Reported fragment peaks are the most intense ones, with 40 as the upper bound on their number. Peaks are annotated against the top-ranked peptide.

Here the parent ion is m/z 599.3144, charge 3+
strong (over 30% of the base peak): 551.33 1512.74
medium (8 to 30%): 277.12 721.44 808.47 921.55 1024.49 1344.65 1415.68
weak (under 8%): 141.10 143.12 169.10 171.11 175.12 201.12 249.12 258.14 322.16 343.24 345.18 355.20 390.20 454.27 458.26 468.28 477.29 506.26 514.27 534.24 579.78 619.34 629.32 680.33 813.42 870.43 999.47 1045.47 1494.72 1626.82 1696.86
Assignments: y1 +R = 175.12 | y5 = 514.27 | y6++ +E = 322.16 | y10 = 1045.47 | y11++ +L = 579.78 | y13 +SV = 1344.65 | y14 +A = 1415.68 | y15 +P = 1512.74 | y16++ +I = 813.42 | y17 +A = 1696.86 | b2 +VA = 171.11 | y15-H2O = 1494.72 | a2 = 143.12 | int. PA-CO = 141.10 | int. PA = 169.10 | int. ASV = 258.14 | int. PASV = 355.20 | int. PASVL = 468.28
Peptide matches:
#1 VAIPASVLPGPEEPGGQR + a sodium ion in place of a proton (+21.982 Da) (site open) | very likely
Source protein: Nestin (NES, P48681) | Organism: Homo sapiens

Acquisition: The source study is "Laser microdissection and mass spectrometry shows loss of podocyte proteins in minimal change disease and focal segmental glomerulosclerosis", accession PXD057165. Sample source (organism): Homo sapiens. Observational proteomic study comparing podocyte proteins in laser-microdissected glomeruli from kidney biopsies of adults with minimal change disease and primary focal segmental glomerulosclerosis against membranous nephropathy (proteinuric control) and time-zero kidney transplant biopsies (nonproteinuric control). Each case was processed and analysed separately by label-free LC-MS/MS. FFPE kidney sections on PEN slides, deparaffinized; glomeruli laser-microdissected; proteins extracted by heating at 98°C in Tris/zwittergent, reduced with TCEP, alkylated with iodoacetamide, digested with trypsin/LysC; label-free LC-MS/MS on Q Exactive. Recorded for this sample: material: kidney glomeruli (laser-microdissected, FFPE biopsy); clinical group: membranous nephropathy. Digestion protease: trypsin. MS/MS acquired on Q Exactive.